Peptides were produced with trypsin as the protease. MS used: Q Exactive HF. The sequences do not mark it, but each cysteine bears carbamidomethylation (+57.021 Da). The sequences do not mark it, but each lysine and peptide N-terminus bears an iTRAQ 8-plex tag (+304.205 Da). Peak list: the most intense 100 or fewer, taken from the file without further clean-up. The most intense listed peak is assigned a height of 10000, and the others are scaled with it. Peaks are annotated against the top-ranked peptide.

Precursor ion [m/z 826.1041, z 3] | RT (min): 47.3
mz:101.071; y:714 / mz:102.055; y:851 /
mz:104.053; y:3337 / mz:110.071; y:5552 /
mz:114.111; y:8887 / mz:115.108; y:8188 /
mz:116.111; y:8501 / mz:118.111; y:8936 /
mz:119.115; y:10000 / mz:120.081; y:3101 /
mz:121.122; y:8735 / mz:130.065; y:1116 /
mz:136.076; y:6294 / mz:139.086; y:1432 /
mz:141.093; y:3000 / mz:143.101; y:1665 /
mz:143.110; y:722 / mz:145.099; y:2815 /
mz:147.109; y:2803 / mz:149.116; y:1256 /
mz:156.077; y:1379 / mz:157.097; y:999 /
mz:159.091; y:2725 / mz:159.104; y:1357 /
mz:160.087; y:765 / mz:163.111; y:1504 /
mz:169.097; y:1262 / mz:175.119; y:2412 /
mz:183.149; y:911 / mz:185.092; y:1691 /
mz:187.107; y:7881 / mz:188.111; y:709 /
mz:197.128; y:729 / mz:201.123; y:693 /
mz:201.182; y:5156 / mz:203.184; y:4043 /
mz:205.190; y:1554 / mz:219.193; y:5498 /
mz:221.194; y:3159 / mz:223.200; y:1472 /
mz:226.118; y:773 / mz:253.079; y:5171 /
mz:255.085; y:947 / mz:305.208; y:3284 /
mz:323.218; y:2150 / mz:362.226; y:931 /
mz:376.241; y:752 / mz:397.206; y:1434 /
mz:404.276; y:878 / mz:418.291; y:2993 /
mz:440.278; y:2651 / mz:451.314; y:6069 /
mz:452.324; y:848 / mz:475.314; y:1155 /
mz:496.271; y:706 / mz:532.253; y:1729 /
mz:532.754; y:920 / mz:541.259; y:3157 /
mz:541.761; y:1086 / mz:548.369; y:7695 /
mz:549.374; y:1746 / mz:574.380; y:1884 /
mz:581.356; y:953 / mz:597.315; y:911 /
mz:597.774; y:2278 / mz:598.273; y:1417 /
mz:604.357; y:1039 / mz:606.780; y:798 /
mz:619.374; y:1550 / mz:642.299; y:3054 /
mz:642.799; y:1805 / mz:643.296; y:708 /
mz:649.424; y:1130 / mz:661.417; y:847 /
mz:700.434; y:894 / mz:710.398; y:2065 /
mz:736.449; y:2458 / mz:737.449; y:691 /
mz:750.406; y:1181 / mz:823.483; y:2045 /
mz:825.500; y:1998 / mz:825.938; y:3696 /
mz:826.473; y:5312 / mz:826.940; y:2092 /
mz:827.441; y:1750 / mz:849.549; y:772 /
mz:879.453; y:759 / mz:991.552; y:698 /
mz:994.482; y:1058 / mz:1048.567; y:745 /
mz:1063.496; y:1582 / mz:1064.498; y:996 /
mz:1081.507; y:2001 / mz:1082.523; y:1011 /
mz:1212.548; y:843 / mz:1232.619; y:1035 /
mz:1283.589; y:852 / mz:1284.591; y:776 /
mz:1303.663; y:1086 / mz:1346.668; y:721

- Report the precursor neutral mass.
  Subtract 1.00728 from the m/z and multiply the result by 3: 2475.290 Da.

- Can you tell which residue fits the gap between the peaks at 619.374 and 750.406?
  The gap equals 131.032 and corresponds to methionine (M), which has a residue mass of 131.040.

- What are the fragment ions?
  451.31 (y1); 548.37 (y2); 649.42 (y3); 736.45 (y4); 849.55 (y5); 619.37 (b3); 750.41 (b4); 879.45 (b5); 994.48 (b6); 1081.51 (b7); 1212.55 (b8); 1283.59 (b9); 1063.50 (b7-H2O); 102.06 (imm. E); 104.05 (imm. M); 114.11 (reporter ion); 115.11 (reporter ion); 116.11 (reporter ion); 118.11 (reporter ion); 119.12 (reporter ion); 121.12 (reporter ion); 549.37 (y2 13C); 737.45 (y4 13C); 1064.50 (b7-H2O 13C); 1284.59 (b9 13C)

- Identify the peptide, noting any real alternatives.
  TNVMEDSMAAATTLSTPK (very strong, 99%)

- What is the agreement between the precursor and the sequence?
  Taking 826.1010 as the calculated m/z, the error equals +3.8 ppm.

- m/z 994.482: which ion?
  The ion b6 gives the peak at m/z 994.482; it corresponds to the first 6 residues (TNVMED), charge 1+.